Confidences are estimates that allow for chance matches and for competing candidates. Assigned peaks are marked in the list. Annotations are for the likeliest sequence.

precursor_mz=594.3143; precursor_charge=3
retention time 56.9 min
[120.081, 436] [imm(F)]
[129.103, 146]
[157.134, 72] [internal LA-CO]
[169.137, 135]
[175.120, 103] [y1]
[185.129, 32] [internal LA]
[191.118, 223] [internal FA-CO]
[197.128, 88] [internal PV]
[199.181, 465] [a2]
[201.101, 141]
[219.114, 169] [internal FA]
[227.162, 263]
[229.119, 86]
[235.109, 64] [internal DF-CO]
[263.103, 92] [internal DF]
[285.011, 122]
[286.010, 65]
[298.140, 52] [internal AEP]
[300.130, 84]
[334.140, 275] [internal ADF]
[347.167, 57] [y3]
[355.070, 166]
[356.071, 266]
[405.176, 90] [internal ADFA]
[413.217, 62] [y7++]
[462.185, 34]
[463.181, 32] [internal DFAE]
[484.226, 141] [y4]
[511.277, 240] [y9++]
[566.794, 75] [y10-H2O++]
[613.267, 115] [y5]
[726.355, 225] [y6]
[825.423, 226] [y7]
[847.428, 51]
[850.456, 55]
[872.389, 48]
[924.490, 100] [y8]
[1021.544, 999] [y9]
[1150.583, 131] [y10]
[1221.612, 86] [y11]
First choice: ILADFAEPVVLEHGDR [0.99]
Modified residues: none
Formula: C80H125N21O25
Monoisotopic mass: 1779.9155 Da
Error: +3.1 ppm
Intensity explained: 74%
Protein match: Urease accessory protein UreE (ureE, P0C144)

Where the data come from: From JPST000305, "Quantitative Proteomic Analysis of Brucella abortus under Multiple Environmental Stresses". Species sampled: Brucella abortus. The sample: strain: 104-M; material: cells. Proteins were cut into peptides with trypsin. Instrument = Q Exactive.